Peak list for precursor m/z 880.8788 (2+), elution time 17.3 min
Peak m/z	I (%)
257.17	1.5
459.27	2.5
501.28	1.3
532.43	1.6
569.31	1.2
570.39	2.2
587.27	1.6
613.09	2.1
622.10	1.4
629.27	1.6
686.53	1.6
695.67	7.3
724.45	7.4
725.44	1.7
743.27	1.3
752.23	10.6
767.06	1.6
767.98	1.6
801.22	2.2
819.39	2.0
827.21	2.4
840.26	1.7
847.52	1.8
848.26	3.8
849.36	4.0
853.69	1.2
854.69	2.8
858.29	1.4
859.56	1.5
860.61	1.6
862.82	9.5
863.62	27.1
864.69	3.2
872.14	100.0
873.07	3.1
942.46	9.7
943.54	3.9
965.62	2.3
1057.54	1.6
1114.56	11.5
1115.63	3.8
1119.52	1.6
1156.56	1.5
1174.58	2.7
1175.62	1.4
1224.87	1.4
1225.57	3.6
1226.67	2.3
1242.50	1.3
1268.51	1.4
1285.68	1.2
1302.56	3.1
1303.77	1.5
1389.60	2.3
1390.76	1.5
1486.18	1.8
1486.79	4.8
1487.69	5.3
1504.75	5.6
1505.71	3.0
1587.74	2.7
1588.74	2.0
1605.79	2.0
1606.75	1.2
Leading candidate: EELFQGDAFHQSDTH (confident)
Calculated monoisotopic mass: 1759.7438 Da | Error: -0.4 ppm | Taxon: Homo sapiens | Measured neutral mass: 1759.743 Da | Specificity: one end was not made by the enzyme | Residues whose order the peaks leave open: L3-Q5, G6-D7, A8-F9, S12-D13
Annotated peaks: 257.17 (y2) | 459.27 (y4) | 570.39 (y5-NH3) | 587.27 (y5) | 724.45 (y6) | 725.44 (y6 isotope) | 752.23 (y13++) | 819.39 (b7) | 872.14 (parent-H2O++) | 942.46 (y8) | 943.54 (y8 isotope) | 1114.56 (y10) | 1115.63 (y10 isotope) | 1174.58 (b10) | 1175.62 (b10 isotope) | 1225.57 (y11-NH3) | 1226.67 (y11-NH3 isotope) | 1302.56 (b11) | 1486.79 (b13-H2O) | 1487.69 (b13-NH3) | 1504.75 (b13) | 1505.71 (b13 isotope) | 1587.74 (b14-H2O) | 1605.79 (b14) | 1606.75 (b14 isotope)

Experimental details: The sample was sourced from Homo sapiens. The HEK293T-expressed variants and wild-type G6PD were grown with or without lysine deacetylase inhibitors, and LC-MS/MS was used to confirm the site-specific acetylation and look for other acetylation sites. Sample conditions: strain: HEK293T; material: Flag-immunopurified G6PD from cells; genotype: G6PD site-specific acetyl-lysine K432; extract: in-gel trypsin digest of G6PD band. Proteolytic enzyme: trypsin. Acquisition: CID on LTQ Orbitrap. Fragment tolerance: 0.5 m/z.